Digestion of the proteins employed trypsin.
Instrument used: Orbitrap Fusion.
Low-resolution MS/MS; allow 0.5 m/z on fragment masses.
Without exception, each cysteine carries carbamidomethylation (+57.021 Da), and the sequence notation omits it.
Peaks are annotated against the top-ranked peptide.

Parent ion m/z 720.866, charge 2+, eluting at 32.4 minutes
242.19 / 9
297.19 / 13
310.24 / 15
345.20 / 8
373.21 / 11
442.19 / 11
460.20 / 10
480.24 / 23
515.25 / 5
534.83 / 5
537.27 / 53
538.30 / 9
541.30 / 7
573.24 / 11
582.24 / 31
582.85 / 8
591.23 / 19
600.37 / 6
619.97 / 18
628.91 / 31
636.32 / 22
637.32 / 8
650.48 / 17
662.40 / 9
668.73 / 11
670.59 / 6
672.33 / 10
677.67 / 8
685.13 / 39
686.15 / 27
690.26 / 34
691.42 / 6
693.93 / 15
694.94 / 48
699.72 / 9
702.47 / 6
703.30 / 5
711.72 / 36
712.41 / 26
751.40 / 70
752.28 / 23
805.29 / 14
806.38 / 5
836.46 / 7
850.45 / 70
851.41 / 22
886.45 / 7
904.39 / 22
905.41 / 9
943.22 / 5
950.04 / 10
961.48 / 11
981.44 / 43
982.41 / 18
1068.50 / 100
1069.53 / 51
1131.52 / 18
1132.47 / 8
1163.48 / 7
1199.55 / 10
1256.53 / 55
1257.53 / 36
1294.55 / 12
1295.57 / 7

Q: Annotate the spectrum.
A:
| m/z | ion |
|---|---|
| 310.24 | y2 |
| 480.24 | y4 |
| 537.27 | y5 |
| 636.32 | y6 |
| 751.40 | y7 |
| 850.45 | y8 |
| 981.44 | y9 |
| 1068.50 | y10 |
| 534.83 | y10(2+) |
| 1199.55 | y11 |
| 600.37 | y11(2+) |
| 1256.53 | y12 |
| 628.91 | y12(2+) |
| 685.13 | y13(2+) |
| 242.19 | b3 |
| 373.21 | b4 |
| 460.20 | b5 |
| 591.23 | b6 |
| 690.26 | b7 |
| 805.29 | b8 |
| 904.39 | b9 |
| 961.48 | b10 |
| 1131.52 | b12 |
| 1294.55 | b13 |
| 442.19 | b5-18 |
| 573.24 | b6-18 |
| 672.33 | b7-18 |
| 886.45 | b9-18 |
| 345.20 | a4 |
| 711.72 | parent-18(2+) |
| 538.30 | y5 isotope |
| 637.32 | y6 isotope |
| 691.42 | b7 isotope |
| 752.28 | y7 isotope |
| 806.38 | b8 isotope |
| 851.41 | y8 isotope |
| 905.41 | b9 isotope |
| 982.41 | y9 isotope |
| 1069.53 | y10 isotope |
| 1132.47 | b12 isotope |
| 1257.53 | y12 isotope |
| 1295.57 | b13 isotope |

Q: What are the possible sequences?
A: AIGMSMVDVGGIYK
Confidence in the match: very high, 99%
Could also be: n/a

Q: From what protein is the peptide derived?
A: Nucleoside hydrolase (B2M23_17740, A0AAC9QX41), residues 270 to 283; it is shared, with other genes numbering 2.

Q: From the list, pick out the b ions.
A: b3, b4, b5, b6, b7, b8, b9, b10, b12 and b13.

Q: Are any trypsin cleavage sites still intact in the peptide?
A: None were missed.

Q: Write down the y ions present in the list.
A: y2, y4, y5, y6, y7, y8, y9, y10, y11, y12 and y13.